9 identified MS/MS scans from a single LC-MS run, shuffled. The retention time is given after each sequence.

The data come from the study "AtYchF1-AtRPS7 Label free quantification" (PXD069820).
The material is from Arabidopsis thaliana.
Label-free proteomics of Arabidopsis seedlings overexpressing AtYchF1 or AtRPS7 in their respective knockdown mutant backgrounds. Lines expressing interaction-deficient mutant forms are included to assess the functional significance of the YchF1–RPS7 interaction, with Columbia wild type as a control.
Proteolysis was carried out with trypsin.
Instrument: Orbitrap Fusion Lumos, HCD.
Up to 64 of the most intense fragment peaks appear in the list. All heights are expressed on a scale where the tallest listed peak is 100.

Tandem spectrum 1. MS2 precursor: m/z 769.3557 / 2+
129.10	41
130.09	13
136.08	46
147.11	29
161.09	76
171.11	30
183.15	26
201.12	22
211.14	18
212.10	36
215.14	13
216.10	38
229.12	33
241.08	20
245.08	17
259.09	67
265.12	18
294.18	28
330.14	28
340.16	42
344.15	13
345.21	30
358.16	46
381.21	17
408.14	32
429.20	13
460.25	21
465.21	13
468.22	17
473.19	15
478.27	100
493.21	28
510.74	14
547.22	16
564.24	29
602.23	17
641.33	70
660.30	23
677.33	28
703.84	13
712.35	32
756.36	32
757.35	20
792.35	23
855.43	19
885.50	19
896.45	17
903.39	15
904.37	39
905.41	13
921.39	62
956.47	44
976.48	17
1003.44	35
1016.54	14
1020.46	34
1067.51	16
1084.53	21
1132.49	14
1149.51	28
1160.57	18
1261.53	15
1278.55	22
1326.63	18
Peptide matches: {"TNNYALDEVEEVAA": "99%"}
Ions assigned:
136.08 imm(Y)
161.09 y2
216.10 b2
330.14 b3
344.15 int. DEV
358.16 int. LDE
429.20 int. ALDE
465.21 a4
473.19 int. DEVE
493.21 b4
547.22 b5-NH3
564.24 b5
660.30 b6-NH3
677.33 b6
792.35 b7
903.39 b8-H2O
904.37 b8-NH3
921.39 b8
1003.44 b9-NH3
1020.46 b9
1132.49 b10-NH3
1149.51 b10
1261.53 b11-NH3
1278.55 b11
RT: 51.9 min

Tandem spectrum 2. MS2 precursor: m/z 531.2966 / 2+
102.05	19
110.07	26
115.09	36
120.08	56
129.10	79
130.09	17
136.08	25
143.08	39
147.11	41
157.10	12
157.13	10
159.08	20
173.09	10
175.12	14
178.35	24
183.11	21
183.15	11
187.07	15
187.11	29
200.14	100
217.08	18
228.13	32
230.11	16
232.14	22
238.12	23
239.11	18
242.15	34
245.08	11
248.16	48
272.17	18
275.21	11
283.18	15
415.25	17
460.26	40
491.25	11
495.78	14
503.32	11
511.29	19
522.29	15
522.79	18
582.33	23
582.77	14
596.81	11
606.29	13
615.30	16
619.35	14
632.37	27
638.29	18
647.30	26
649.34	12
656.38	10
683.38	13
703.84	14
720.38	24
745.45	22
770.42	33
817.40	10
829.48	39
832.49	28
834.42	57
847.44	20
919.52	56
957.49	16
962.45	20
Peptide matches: {"AASSLEEVKK": "99%"}
Ions assigned:
102.05 imm(E)
115.09 a2
129.10 y1-H2O
130.09 y1-NH3
143.08 b2
147.11 y1
230.11 b3
275.21 y2
460.26 y8^2
495.78 y9^2
503.32 y4
522.29 parent-H2O^2
522.79 parent-NH3^2
632.37 y5
745.45 y6
832.49 y7
919.52 y8
RT: 16.2 min

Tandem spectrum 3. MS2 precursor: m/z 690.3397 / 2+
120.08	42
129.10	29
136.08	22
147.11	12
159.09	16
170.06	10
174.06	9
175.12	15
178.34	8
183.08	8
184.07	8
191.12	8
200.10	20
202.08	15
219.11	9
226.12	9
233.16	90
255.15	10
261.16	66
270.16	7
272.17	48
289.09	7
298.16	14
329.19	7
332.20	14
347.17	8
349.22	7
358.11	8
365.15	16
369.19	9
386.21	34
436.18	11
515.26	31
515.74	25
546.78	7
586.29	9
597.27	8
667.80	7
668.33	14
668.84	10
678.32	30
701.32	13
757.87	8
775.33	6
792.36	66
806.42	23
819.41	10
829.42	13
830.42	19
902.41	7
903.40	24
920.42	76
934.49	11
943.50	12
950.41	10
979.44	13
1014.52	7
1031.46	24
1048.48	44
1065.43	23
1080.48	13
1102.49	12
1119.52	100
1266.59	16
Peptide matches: {"IFAQQNYENPR": "99%"}
Ions assigned:
120.08 imm(F)
136.08 imm(Y)
175.12 y1
191.12 int. FA-CO
200.10 int. AQ
219.11 int. FA
233.16 a2
255.15 y2-NH3
261.16 b2
272.17 y2
332.20 b3
347.17 int. FAQ
369.19 y3-NH3
386.21 y3
515.26 y4
515.74 y8-H2O^2
678.32 y5
775.33 y6-NH3
792.36 y6
902.41 y7-H2O
903.40 y7-NH3
920.42 y7
1031.46 y8-NH3
1048.48 y8
1102.49 y9-NH3
1119.52 y9
1266.59 y10
RT: 21.0 min

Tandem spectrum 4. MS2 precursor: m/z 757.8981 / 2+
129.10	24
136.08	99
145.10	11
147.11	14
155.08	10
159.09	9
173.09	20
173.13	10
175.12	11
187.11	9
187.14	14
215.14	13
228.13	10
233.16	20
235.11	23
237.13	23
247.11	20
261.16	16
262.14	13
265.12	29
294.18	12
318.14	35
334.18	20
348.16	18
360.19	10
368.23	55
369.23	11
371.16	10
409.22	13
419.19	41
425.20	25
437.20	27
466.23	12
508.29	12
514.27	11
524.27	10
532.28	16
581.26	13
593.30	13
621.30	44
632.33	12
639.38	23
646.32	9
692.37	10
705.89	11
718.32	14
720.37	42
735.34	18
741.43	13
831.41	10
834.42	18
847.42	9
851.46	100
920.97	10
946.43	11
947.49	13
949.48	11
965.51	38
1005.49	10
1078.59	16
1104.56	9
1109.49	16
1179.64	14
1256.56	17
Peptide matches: {"ATYTLNPDGTIHVL": "99%"}
Ions assigned:
136.08 imm(Y)
145.10 a2
155.08 b2-H2O
173.09 b2
187.14 int. TL-CO
215.14 int. TL
228.13 int. LN
247.11 int. TY-H2O
265.12 int. TY
318.14 b3-H2O
368.23 y3
371.16 int. PDGT
419.19 b4-H2O
437.20 b4
532.28 b5-H2O
621.30 int. PDGTIH
639.38 y6
646.32 b6-H2O
851.46 y8
947.49 y9-H2O
965.51 y9
1078.59 y10
1179.64 y11
RT: 49.4 min

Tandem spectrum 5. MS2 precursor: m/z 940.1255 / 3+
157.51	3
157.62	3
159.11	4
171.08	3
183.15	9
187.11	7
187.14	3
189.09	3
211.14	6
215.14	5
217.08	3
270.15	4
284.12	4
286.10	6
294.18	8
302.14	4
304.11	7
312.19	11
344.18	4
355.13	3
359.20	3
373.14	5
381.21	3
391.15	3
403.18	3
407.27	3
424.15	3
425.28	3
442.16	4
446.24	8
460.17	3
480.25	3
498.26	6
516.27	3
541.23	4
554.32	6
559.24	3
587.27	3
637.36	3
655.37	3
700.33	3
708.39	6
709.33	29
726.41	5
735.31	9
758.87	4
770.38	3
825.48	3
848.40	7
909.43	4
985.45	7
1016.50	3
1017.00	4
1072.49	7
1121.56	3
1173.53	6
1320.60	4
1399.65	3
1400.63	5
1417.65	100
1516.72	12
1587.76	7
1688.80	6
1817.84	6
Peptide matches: {"VSTDSSPITIETAVPFTSHLC[+57.0215]ESPSR": "99%"}
Ions assigned:
159.11 a2
171.08 int. ST-H2O
183.15 int. PI-CO
187.11 b2
187.14 int. IT-CO
189.09 int. ST
211.14 int. PI
215.14 int. IT
217.08 int. TD
270.15 b3-H2O
284.12 int. ETA-H2O
286.10 int. STD-H2O
294.18 int. PIT-H2O
302.14 int. ETA
304.11 int. STD
312.19 int. PIT
344.18 int. TIE
359.20 y3
391.15 int. STDS
403.18 b4
425.28 int. PITI
446.24 y4
554.32 int. PITIE
559.24 b6-H2O
587.27 y10^2
655.37 int. PITIET
700.33 y12-H2O^2
709.33 y12^2
735.31 y6
758.87 y13^2
848.40 y7
909.43 y16^2
985.45 y8
1016.50 y18^2
1017.00 y18^2 isotope
1072.49 y9
1121.56 y20^2
1173.53 y10
1320.60 y11
1399.65 y12-H2O
1400.63 y12-NH3
1417.65 y12
1516.72 y13
1587.76 y14
1688.80 y15
1817.84 y16
RT: 52.1 min

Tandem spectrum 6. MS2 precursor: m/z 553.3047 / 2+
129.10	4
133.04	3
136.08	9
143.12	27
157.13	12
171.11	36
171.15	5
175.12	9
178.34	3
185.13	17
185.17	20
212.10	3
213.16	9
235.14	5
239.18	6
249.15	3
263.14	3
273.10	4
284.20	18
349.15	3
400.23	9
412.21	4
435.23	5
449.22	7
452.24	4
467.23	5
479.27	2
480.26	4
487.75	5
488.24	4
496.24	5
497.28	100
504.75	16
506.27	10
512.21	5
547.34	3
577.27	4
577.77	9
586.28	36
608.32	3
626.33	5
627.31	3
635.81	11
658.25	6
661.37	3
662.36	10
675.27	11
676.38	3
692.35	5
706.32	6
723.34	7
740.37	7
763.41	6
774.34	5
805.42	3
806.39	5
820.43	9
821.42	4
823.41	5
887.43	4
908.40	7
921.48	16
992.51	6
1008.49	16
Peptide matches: {"IATGTGVAPYR": "99%"}
Ions assigned:
136.08 imm(Y)
157.13 a2
175.12 y1
185.13 b2
435.23 y3
452.24 y9-H2O^2
487.75 y10-H2O^2
488.24 y10-NH3^2
506.27 y4
662.36 y6
763.41 y7
820.43 y8
921.48 y9
992.51 y10
RT: 19.7 min

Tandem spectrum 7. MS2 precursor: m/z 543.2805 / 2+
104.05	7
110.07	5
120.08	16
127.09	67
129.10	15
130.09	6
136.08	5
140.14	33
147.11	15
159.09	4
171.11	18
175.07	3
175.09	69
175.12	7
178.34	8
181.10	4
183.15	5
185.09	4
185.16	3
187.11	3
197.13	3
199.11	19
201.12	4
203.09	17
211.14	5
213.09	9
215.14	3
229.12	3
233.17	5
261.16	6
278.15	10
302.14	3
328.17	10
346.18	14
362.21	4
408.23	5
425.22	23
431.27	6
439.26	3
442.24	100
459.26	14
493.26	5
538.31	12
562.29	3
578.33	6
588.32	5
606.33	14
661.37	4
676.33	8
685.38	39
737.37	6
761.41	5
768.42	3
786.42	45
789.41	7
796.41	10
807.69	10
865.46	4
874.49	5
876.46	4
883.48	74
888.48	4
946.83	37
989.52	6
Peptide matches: {"AMPTFIFMK": "99%"}
Ions assigned:
104.05 imm(M)
120.08 imm(F)
129.10 y1-H2O
130.09 y1-NH3
147.11 y1
171.11 int. PT-CO
175.09 a2
181.10 int. PT-H2O
199.11 int. PT
203.09 b2
233.17 int. FI-CO
261.16 int. FI
278.15 y2
328.17 int. PTF-H2O
346.18 int. PTF
362.21 int. TFI
408.23 int. FIF
425.22 y3
442.24 y7^2
459.26 int. PTFI
538.31 y4
606.33 int. PTFIF
685.38 y5
737.37 int. PTFIFM
768.42 y6-H2O
786.42 y6
865.46 y7-H2O
883.48 y7
RT: 54.8 min

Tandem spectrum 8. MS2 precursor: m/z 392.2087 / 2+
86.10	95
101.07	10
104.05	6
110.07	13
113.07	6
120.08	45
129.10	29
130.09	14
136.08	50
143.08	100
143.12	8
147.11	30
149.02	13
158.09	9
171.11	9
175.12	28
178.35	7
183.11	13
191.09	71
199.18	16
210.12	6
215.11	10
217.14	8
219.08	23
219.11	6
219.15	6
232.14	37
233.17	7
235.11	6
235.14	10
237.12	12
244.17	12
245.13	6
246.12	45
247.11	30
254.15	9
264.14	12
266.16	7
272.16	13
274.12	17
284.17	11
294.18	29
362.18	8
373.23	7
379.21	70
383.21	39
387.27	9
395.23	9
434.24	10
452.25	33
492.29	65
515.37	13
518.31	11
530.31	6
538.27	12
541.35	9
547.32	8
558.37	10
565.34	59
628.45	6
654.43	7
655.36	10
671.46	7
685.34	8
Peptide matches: {"SMLGTFK": "99%"}
Ions assigned:
86.10 imm(L/I)
104.05 imm(M)
120.08 imm(F)
129.10 y1-H2O
130.09 y1-NH3
147.11 y1
191.09 a2
219.08 b2
254.15 int. LGT-H2O
272.16 int. LGT
294.18 y2
383.21 parent-H2O^2
395.23 y3
434.24 y4-H2O
452.25 y4
547.32 y5-H2O
565.34 y5
RT: 25.8 min

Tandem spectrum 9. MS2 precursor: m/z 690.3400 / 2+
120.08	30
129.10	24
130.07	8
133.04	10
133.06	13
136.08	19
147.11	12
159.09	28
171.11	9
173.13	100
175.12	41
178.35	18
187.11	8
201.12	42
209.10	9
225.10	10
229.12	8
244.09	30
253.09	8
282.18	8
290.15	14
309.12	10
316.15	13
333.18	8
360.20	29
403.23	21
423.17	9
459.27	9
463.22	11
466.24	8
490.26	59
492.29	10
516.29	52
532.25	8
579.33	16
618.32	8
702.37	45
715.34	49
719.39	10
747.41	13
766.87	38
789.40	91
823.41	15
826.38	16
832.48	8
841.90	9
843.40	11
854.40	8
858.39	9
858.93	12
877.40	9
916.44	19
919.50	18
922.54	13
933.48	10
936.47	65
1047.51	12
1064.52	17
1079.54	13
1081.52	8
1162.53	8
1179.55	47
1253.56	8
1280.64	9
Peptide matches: {"SIDQFSWGVANR": "99%"}
Ions assigned:
120.08 imm(F)
159.09 imm(W)
171.11 int. VA
173.13 a2
175.12 y1
201.12 b2
229.12 int. ID
244.09 int. DQ
316.15 b3
360.20 y3
459.27 y4
516.29 y5
702.37 y6
789.40 y7
936.47 y8
1047.51 y9-NH3
1064.52 y9
1162.53 y10-NH3
1179.55 y10
RT: 42.7 min